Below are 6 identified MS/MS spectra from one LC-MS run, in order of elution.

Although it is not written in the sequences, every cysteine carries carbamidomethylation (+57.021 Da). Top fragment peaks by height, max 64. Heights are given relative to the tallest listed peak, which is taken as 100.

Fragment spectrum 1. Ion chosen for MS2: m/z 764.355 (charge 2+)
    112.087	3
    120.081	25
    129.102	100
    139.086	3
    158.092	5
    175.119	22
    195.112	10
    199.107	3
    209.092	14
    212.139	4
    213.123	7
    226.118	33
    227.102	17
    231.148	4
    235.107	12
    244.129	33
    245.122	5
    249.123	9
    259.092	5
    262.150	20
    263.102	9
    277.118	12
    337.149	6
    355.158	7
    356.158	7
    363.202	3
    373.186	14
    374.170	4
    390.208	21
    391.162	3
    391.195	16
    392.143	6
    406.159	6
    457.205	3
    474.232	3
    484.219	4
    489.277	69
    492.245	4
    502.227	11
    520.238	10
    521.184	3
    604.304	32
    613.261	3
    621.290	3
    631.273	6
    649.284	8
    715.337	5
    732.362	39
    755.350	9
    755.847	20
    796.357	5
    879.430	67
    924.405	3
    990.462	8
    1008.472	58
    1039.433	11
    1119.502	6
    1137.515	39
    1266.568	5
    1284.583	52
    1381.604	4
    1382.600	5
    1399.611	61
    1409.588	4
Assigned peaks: 175.119: y(1) | 262.150: y(2) | 390.208: y(3) | 489.277: y(4) | 604.304: y(5) | 732.362: y(6) | 879.430: y(7) | 1008.472: y(8) | 1137.515: y(9) | 1284.583: y(10) | 1399.611: y(11) | 244.129: b(2) | 391.195: b(3) | 520.238: b(4) | 649.284: b(5) | 796.357: b(6) | 924.405: b(7) | 1039.433: b(8) | 1266.568: b(10) | 158.092: y(1)-NH3 | 245.122: y(2)-NH3 | 715.337: y(6)-NH3 | 990.462: y(8)-H2O | 1119.502: y(9)-H2O | 1381.604: y(11)-H2O | 226.118: b(2)-H2O | 227.102: b(2)-NH3 | 373.186: b(3)-H2O | 374.170: b(3)-NH3 | 502.227: b(4)-H2O | 631.273: b(5)-H2O | 363.202: a(3) | 492.245: a(4) | 621.290: a(5) | 755.350: precursor-H2O 2+ | 755.847: precursor-NH3 2+ | 235.107: internal DF-CO | 249.123: internal FE-CO | 259.092: internal EE | 263.102: internal DF | 277.118: internal FE | 391.162: internal FQD | 392.143: internal DFE | 406.159: internal FEE | 521.184: internal DFEE | 112.087: immonium R-NH3 | 120.081: immonium F | 1382.600: y(11)-H2O M+1
Suggested sequence: KDFEEFQDVQSR - high
Backbone bonds with an ion: 11 of 11; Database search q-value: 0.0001; Protein: Phenylacetate--CoA ligase (Cthe_2792, A3DJ62); Stretches of unproven order: none

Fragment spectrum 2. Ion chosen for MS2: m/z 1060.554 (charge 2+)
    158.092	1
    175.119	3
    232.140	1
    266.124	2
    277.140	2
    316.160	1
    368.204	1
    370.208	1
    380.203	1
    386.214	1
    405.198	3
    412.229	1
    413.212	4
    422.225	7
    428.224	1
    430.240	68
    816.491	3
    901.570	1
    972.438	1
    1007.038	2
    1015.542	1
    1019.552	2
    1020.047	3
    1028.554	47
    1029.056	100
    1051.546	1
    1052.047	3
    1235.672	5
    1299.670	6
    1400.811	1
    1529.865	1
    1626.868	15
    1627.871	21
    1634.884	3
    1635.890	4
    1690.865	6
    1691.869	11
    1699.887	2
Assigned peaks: 175.119: y(1) | 232.140: y(2) | 430.240: y(4) | 266.124: b(3) | 422.225: b(4) | 1690.865: b(18) | 158.092: y(1)-NH3 | 316.160: y(3)-NH3 | 412.229: y(4)-H2O | 413.212: y(4)-NH3 | 1634.884: y(18)-CH4SO | 405.198: b(4)-NH3 | 1626.868: b(18)-CH4SO | 1028.554: precursor-CH4SO 2+ | 1051.546: precursor-H2O 2+ | 1052.047: precursor-NH3 2+ | 1029.056: precursor-CH4SO 2+ M+1 | 1627.871: b(18)-CH4SO M+1 | 1635.890: y(18)-CH4SO M+1 | 1691.869: b(18) M+1
Suggested sequence: AGHRPIALIGGGTAM(+15.99)VGDPTGR - fairly high
Backbone bonds with an ion: 5 of 21; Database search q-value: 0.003; Protein: Tyrosine--tRNA ligase (tyrS, A3DDC9); Stretches of unproven order: A1-H3, P5-D18, P19-T20

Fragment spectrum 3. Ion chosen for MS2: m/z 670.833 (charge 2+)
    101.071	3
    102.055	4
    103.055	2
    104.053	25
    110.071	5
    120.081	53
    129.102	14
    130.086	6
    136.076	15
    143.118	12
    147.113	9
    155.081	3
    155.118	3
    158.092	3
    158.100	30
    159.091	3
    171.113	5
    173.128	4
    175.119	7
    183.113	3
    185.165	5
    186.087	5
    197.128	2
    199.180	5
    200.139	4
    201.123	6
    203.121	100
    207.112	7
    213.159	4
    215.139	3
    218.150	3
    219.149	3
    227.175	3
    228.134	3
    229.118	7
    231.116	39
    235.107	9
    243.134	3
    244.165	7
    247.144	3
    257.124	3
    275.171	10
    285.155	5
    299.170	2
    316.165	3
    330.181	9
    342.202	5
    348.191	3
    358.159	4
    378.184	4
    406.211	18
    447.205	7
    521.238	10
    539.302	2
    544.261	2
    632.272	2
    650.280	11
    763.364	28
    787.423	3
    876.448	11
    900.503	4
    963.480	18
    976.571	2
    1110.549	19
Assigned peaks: 147.113: y(1) | 218.150: y(2) | 275.171: y(3) | 406.211: y(4) | 521.238: y(5) | 650.280: y(6) | 763.364: y(7) | 876.448: y(8) | 963.480: y(9) | 1110.549: y(10) | 231.116: b(2) | 378.184: b(3) | 129.102: y(1)-H2O | 130.086: y(1)-NH3 | 200.139: y(2)-H2O | 201.123: y(2)-NH3 | 632.272: y(6)-H2O | 447.205: b(4)-H2O | 203.121: a(2) | 199.180: internal IL-CO | 207.112: internal FS-CO | 215.139: internal LE-CO | 219.149: internal VF-CO | 227.175: internal IL | 235.107: internal FS | 243.134: internal LE | 247.144: internal VF | 330.181: internal FSI-H2O | 348.191: internal FSI | 358.159: internal LED | 102.055: immonium E | 104.053: immonium M | 120.081: immonium F
Suggested sequence: MVFSILEDMGAK - high
Backbone bonds with an ion: 10 of 11; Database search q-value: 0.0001; Protein: 3-phosphoshikimate 1-carboxyvinyltransferase (aroA, A3DK03); Stretches of unproven order: M1-V2

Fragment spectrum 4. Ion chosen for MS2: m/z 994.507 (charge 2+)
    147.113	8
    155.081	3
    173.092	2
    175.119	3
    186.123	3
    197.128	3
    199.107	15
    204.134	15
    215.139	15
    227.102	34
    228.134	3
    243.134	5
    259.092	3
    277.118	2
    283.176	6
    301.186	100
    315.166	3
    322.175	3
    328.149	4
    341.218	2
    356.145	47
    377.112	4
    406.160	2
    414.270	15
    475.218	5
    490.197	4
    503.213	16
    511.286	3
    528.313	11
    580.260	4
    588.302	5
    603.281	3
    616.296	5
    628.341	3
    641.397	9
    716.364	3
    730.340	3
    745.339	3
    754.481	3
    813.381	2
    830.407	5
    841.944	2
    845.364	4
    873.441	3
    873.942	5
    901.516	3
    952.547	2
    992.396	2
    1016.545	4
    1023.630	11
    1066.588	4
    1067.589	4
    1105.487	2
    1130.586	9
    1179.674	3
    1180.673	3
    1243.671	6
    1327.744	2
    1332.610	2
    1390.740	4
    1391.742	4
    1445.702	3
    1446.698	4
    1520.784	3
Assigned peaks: 147.113: y(1) | 204.134: y(2) | 301.186: y(3) | 414.270: y(4) | 528.313: y(5) | 641.397: y(6) | 754.481: y(7) | 901.516: y(8) | 1016.545: y(9) | 1130.586: y(10) | 1243.671: y(11) | 1390.740: y(12) | 873.441: y(15) 2+ | 243.134: b(2) | 745.339: b(6) | 186.123: y(2)-H2O | 283.176: y(3)-H2O | 511.286: y(5)-NH3 | 952.547: y(9)-CH4SO | 1066.588: y(10)-CH4SO | 1179.674: y(11)-CH4SO | 322.175: b(3)-H2O | 580.260: b(5)-H2O | 215.139: a(2) | 155.081: internal PG | 199.107: internal PE-CO | 227.102: internal PE | 228.134: internal LN | 259.092: internal EE | 277.118: internal EF | 341.218: internal ILN | 356.145: internal PEE | 377.112: internal NDM(+15.99) | 406.160: internal EEF | 490.197: internal LNDM(+15.99) | 503.213: internal PEEF | 616.296: internal PEEFL | 730.340: internal PEEFLN | 873.942: y(15) 2+ M+1 | 1067.589: y(10)-CH4SO M+1 | 1180.673: y(11)-CH4SO M+1 | 1391.742: y(12) M+1
Suggested sequence: ELPEEFLNDM(+15.99)ILNLPGK - high
Backbone bonds with an ion: 13 of 16; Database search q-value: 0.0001; Protein: Citrate synthase (Cthe_3027, A3DJU4); Stretches of unproven order: E1-L2, P3-E5

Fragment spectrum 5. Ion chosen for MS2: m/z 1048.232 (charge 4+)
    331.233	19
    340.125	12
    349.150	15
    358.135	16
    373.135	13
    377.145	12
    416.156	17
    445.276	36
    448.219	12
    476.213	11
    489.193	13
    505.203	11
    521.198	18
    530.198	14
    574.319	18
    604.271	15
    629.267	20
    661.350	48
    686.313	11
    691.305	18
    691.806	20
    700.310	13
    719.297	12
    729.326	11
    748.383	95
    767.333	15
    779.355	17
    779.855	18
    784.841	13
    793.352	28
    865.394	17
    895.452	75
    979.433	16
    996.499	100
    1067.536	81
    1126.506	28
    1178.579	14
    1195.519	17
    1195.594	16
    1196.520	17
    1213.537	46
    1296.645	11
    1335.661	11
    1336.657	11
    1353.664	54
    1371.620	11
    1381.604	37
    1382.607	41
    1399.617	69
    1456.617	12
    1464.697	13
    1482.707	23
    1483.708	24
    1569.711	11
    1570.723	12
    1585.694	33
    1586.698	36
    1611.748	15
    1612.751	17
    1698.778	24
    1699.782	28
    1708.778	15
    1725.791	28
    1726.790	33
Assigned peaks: 331.233: y(3) | 445.276: y(4) | 574.319: y(5) | 661.350: y(6) | 748.383: y(7) | 895.452: y(8) | 996.499: y(9) | 1067.536: y(10) | 1195.594: y(11) | 1296.645: y(12) | 1353.664: y(13) | 1482.707: y(14) | 1611.748: y(15) | 1725.791: y(16) | 416.156: b(3) | 530.198: b(4) | 629.267: b(5) | 865.394: b(7) | 979.433: b(8) | 1126.506: b(9) | 1213.537: b(10) | 1399.617: b(11) | 700.310: b(11) 2+ | 1585.694: b(12) | 793.352: b(12) 2+ | 1698.778: b(13) | 1335.661: y(13)-H2O | 1464.697: y(14)-H2O | 1708.778: y(16)-NH3 | 1195.519: b(10)-H2O | 1196.520: b(10)-NH3 | 1381.604: b(11)-H2O | 691.305: b(11)-H2O 2+ | 784.841: b(12)-NH3 2+ | 1371.620: a(11) | 349.150: internal NFS | 373.135: internal NEE | 377.145: internal GGDF | 448.219: internal QATF | 476.213: internal DFVN | 691.806: b(11)-H2O 2+ M+1 | 1336.657: y(13)-H2O M+1 | 1382.607: b(11)-H2O M+1 | 1483.708: y(14) M+1 | 1586.698: b(12) M+1 | 1612.751: y(15) M+1 | 1699.782: b(13) M+1 | 1726.790: y(16) M+1
Suggested sequence: NDWNVVHNFSWWIYGAGGDFVNEEGTQATFSSENALK - high
Backbone bonds with an ion: 24 of 36; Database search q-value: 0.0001; Protein: Extracellular solute-binding protein family 1 (Cthe_1020, A3DE73); Stretches of unproven order: N1-W3, V6-H7, Y14-V21, A35-K37

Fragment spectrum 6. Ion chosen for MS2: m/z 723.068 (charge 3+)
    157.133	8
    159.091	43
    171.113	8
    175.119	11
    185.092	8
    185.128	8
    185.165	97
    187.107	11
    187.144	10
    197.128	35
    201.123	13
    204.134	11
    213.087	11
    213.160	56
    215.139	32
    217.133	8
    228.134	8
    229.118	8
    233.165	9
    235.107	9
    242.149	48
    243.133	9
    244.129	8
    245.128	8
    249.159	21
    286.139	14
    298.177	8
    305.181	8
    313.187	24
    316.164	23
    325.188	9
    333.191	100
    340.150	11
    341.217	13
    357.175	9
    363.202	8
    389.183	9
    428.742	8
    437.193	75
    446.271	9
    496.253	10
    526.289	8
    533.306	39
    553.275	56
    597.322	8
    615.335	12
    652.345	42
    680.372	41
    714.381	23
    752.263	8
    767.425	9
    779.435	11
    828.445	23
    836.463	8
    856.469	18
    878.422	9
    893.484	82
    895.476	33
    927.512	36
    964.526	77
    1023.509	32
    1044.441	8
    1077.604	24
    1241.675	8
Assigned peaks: 333.191: y(2) | 496.253: y(3) | 553.275: y(4) | 652.345: y(5) | 836.463: y(7) | 893.484: y(8) | 964.526: y(9) | 1077.604: y(10) | 213.160: b(2) | 615.335: b(6) | 856.469: b(9) | 927.512: b(10) | 316.164: y(2)-NH3 | 526.289: b(5)-H2O | 597.322: b(6)-H2O | 767.425: b(8)-H2O | 185.165: a(2) | 157.133: internal AL-CO | 171.113: internal LG | 185.128: internal AL | 215.139: internal IE-CO | 228.134: internal AVG | 235.107: internal AY | 242.149: internal ALG | 243.133: internal IE | 313.187: internal ALGA | 341.217: internal GLAV | 159.091: immonium W
Suggested sequence: VIETTALGAAYLAGLAVGYWK - high
Backbone bonds with an ion: 12 of 20; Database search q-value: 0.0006; Protein: Glycerol kinase (glpK, F4LVR2); Stretches of unproven order: V1-I2, E3-A6, L7-A9, L15-A16, W20-K21

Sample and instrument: A cellulose-degrading, methane-producing microbial consortium (SEM1b) enriched from a biogas reactor was grown on spruce cellulose and sampled over its life cycle at eight time points in triplicate flasks. Metaproteomics, with metatranscriptomics and metabolomics, was used to estimate absolute protein and RNA levels and protein-to-RNA ratios per population over time. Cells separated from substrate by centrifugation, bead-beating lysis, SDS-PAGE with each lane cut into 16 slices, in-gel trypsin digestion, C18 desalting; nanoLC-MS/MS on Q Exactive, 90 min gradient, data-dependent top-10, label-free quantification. The proteins underwent trypsin digestion. Spectra were recorded on Q Exactive using HCD fragmentation.